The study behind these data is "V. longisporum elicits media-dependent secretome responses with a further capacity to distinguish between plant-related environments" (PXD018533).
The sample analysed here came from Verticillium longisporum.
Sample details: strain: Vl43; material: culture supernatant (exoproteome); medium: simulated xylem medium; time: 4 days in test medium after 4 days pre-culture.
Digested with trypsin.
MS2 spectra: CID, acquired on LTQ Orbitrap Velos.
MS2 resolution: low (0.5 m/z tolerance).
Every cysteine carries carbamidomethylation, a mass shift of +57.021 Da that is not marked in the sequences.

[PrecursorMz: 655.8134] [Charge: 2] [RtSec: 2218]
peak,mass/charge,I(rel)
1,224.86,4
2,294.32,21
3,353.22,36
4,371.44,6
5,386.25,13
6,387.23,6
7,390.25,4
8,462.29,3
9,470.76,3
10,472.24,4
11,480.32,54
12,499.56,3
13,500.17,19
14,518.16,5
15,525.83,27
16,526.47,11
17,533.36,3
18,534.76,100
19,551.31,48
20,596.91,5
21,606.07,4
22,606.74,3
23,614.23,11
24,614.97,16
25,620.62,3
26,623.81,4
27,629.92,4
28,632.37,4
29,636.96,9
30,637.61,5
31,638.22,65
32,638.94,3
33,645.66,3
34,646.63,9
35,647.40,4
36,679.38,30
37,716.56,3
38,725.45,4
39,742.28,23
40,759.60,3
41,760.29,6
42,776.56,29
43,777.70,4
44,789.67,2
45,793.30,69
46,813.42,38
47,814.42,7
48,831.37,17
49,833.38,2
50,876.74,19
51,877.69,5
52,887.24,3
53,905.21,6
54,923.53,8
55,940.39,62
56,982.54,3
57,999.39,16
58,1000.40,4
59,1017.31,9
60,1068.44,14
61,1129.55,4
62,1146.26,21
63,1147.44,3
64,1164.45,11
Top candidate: EIQFNQAWM[+15.9949]K
Certainty: very high, 99%
Formula: C59H87N15O17S; Calculated monoisotopic mass: 1309.6125 Da; Precursor error: -0.2 ppm; Share of listed intensity explained: 62%; Bond coverage: 8 of 9; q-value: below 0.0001; Stretches of unproven order: E1-I2
Annotated peaks: 480.32 [y3], 551.31 [y4], 679.38 [y5], 793.30 [y6], 940.39 [y7], 470.76 [y7++], 1068.44 [y8], 534.76 [y8++], 518.16 [b4], 632.37 [b5], 760.29 [b6], 831.37 [b7], 1017.31 [b8], 1164.45 [b9], 353.22 [b3-H2O], 500.17 [b4-H2O], 614.23 [b5-H2O], 742.28 [b6-H2O], 813.42 [b7-H2O], 999.39 [b8-H2O], 646.63 [prec-H2O++]